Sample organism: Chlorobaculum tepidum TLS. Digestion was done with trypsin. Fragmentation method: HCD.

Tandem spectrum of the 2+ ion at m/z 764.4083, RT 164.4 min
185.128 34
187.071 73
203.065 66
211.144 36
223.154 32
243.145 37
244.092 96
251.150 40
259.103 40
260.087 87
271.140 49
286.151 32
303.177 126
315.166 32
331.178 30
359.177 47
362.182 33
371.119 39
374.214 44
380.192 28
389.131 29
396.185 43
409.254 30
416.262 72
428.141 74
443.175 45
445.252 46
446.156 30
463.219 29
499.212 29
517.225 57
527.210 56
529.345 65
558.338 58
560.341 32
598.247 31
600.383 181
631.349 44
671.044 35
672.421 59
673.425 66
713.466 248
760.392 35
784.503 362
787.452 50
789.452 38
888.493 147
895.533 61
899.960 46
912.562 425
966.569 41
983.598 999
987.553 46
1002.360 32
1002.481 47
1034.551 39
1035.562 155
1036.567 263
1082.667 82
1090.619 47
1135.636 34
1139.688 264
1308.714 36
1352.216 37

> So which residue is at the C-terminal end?
R, arginine.

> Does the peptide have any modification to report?
No, none.

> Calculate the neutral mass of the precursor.
It is 1526.802 Da, since (m/z − 1.00728) × 2 gives that value.

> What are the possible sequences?
SDGEGVAQALALLGAR
Confidence: very high, 99%

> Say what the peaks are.
y3 303.177
y4 416.262
y5 529.345
y6 600.383
y7 713.466
y8 784.503
y9 912.562
y10 983.598
y11 1082.667
y12 1139.688
b2 203.065
b3 260.087
b4 389.131
b5 446.156
y3-NH3 286.151
y9-NH3 895.533
y10-NH3 966.569
y14-NH3 1308.714
b4-H2O 371.119
b5-H2O 428.141
b6-H2O 527.210
b7-H2O 598.247
int(AL) 185.128
int(GE) 187.071
int(GEG) 244.092
int(AQA) 271.140

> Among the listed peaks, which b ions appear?
b2, b3, b4 and b5.

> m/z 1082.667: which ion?
m/z 1082.667 is labelled y11, which refers to the last 11 residues (VAQALALLGAR), charge 1+.

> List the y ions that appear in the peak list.
y3, y4, y5, y6, y7, y8, y9, y10, y11 and y12.

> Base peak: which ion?
The peak at m/z 983.598 belongs to y10, i.e. the last 10 residues (AQALALLGAR), charge 1+.